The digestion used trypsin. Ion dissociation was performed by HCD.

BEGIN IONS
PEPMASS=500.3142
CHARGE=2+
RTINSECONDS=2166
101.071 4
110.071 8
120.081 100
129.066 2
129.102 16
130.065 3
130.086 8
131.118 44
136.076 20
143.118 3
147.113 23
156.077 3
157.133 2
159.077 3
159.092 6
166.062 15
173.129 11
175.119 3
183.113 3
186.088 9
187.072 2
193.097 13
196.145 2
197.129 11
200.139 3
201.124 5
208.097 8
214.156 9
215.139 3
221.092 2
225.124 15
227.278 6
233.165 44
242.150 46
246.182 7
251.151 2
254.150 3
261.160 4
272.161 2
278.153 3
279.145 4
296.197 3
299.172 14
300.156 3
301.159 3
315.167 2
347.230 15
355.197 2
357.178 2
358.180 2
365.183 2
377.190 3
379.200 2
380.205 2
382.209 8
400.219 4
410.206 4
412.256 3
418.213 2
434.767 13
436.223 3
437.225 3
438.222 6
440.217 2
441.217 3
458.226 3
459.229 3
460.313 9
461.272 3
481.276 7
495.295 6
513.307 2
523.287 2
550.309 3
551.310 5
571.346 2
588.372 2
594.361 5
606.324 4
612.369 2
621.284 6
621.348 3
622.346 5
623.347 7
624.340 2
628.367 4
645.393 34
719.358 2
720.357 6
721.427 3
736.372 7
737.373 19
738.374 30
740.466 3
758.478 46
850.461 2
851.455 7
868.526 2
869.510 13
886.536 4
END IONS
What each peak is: 101.071 (Q immonium) | 129.102 (y1-18) | 130.086 (y1-17) | 147.113 (y1) | 214.156 (a2) | 225.124 (b2-17) | 242.150 (b2) | 246.182 (y2) | 299.172 (internal-QIG) | 347.230 (y3) | 400.219 (internal-GQLT) | 412.256 (b4) | 434.767 (y8-18^2) | 460.313 (y4) | 523.287 (b5-17) | 571.346 (y5-17) | 588.372 (y5) | 628.367 (y6-17) | 645.393 (y6) | 740.466 (y7-18) | 758.478 (y7) | 868.526 (y8-18) | 869.510 (y8-17) | 886.536 (y8)
Interpretation: LQIGQLTVK [very strong]
Modified residues: none; Calculated monoisotopic mass: 998.6124 Da; Intensity explained: 35%; Backbone bonds with an ion: 8 of 8; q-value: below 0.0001; Order not fixed by the main ion series: none